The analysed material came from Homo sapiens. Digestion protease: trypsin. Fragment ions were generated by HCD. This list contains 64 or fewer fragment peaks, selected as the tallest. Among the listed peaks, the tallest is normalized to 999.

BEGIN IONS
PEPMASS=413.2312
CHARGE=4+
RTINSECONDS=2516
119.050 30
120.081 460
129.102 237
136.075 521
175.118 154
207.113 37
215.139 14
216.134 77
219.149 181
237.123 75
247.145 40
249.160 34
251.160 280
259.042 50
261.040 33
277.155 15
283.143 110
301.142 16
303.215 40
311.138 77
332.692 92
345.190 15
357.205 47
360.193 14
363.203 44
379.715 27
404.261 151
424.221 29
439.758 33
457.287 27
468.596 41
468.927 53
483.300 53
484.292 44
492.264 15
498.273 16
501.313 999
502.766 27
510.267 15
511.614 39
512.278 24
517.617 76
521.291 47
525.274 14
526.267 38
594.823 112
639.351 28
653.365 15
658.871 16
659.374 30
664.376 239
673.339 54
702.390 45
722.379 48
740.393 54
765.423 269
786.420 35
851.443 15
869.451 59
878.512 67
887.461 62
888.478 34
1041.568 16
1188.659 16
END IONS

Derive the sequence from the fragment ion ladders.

Precursor: m/z 413.2312; charge: 4+; neutral mass: 1648.896 Da.

The y-ion series, read from the C-terminus, with a start of 19.018 (water plus a proton):
y1 175.118: +156.100 = R
y2 303.215: +128.097 = K
y3 404.261: +101.046 = T
y4 501.313: +97.052 = P
y5 664.376: +163.063 = Y
y6 765.423: +101.047 = T
y7 878.512: +113.089 = L/I
y8 1041.568: +163.056 = Y
MH+ - last y ion: 608.33 = a gap, left open

These singly charged ions give only part of the sequence: <608.33>YLTYPTKR. Read L as L or I.

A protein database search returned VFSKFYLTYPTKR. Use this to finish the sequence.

608.33 Da is VFSKF, whose residues add up to 608.332.
Its calculated mass is 1648.898 Da, and the precursor gives 1648.896.

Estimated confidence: 99%
Fragment assignments:
- y1, 175.118
- y2, 303.215
- y3, 404.261
- y4, 501.313
- y4²⁺, 251.160
- y5, 664.376
- y5²⁺, 332.692
- y6, 765.423
- y7, 878.512
- y7²⁺, 439.758
- y8, 1041.568
- y8²⁺, 521.291
- y9²⁺, 594.823
- y10²⁺, 658.871
- y11²⁺, 702.390
- y11³⁺, 468.596
- y12³⁺, 517.617
- b2, 247.145
- y4-H2O, 483.300
- y4-NH3, 484.292
- y8-H2O²⁺, 512.278
- a2, 219.149
- LT internal, 215.139
- SK internal, 216.134
- YL-CO internal, 249.160
- YL internal, 277.155
- FY-CO internal, 283.143
- FY internal, 311.138
- FSK-H2O internal, 345.190
- FSK internal, 363.203
- FYL internal, 424.221
- FSKF internal, 510.267
- FYLT internal, 525.274
- SKFY internal, 526.267
- imm(F), 120.081
- imm(Y), 136.075
- y11³⁺+i, 468.927